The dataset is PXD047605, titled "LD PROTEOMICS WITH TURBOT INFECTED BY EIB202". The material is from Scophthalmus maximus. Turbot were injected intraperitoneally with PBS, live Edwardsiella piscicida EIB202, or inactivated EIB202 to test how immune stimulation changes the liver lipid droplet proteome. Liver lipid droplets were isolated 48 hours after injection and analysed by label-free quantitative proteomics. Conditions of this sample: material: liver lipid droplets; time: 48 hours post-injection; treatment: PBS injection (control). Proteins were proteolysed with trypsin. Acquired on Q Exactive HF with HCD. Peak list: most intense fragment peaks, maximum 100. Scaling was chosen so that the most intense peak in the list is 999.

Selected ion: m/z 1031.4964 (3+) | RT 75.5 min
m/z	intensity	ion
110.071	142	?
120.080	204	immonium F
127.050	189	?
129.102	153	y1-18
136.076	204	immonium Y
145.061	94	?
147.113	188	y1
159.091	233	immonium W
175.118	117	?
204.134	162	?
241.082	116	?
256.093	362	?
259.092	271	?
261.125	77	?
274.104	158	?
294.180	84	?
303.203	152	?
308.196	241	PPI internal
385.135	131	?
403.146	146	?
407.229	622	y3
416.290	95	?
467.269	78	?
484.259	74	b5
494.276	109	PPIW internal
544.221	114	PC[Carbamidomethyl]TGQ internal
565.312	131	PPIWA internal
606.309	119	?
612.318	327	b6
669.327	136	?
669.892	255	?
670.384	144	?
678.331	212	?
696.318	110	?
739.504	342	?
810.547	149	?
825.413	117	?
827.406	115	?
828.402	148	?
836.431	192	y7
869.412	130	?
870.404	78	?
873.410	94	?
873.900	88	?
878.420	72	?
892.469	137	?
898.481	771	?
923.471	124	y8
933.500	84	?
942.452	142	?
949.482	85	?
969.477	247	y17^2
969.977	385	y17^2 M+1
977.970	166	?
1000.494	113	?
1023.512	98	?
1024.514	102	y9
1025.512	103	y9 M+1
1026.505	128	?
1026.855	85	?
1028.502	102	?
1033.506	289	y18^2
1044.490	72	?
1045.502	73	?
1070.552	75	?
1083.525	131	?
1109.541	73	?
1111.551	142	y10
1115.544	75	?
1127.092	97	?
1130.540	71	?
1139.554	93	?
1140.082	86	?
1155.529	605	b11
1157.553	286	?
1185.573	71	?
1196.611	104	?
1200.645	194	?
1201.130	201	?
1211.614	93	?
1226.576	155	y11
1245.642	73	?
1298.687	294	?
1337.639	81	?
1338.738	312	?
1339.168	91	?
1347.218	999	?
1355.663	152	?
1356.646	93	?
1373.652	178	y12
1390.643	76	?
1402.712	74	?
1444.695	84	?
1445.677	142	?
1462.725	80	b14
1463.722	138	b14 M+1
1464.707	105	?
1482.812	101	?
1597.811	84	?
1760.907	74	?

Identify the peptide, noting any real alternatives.
LPMAAQPC[Carbamidomethyl]TGQPPIWAFDSTSGLC[Carbamidomethyl]VPYK, confident

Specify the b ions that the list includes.
b5, b6, b11 and b14.

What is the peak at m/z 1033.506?
That's y18^2 at m/z 1033.506, in other words the last 18 residues (QPPIWAFDSTSGLCVPYK), charge 2+.

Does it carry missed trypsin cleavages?
None were missed.